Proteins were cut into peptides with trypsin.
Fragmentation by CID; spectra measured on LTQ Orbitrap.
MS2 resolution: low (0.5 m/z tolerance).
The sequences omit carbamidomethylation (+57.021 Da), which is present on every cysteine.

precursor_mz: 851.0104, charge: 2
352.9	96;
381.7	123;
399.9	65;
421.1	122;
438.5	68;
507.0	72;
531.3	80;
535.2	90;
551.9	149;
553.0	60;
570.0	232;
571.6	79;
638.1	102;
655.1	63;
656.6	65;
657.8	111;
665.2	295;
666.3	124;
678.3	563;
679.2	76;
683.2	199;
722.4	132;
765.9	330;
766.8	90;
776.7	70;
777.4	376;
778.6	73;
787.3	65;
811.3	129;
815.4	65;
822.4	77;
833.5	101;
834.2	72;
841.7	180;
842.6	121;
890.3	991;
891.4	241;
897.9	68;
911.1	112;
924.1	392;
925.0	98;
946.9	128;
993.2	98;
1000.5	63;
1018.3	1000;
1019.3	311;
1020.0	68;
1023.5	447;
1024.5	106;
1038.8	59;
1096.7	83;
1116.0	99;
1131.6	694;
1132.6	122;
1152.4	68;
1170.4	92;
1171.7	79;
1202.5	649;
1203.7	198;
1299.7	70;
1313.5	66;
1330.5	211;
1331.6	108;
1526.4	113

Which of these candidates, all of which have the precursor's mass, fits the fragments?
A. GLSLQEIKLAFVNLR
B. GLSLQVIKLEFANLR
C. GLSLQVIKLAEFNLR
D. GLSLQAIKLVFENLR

Best fit: D
b and y ions that find a matching peak: 7 for A, 8 for B, 11 for C and 19 for D.

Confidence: near certain
Annotation:
ion	m/z
y8	1018.3
y7	890.3
y9	1131.6
y10	1202.5
y5	678.3
b10	1023.5
b9	924.1
y6	777.4
y13²⁺	765.9
y8+i	1019.3
b7-H2O	665.2
y7+i	891.4
b6	570.0
y11	1330.5
b7	683.2
precursor-H2O²⁺	841.7
y12²⁺	722.4
b8	811.3
b7-H2O+i	666.3
y9+i	1132.6
y11+i	1331.6
b10+i	1024.5
b9+i	925.0
b4-H2O	352.9
b11	1170.4
y4	531.3
y14²⁺	822.4
y5+i	679.2
b12	1299.7
b11-H2O	1152.4
y11-NH3	1313.5
y8-H2O	1000.5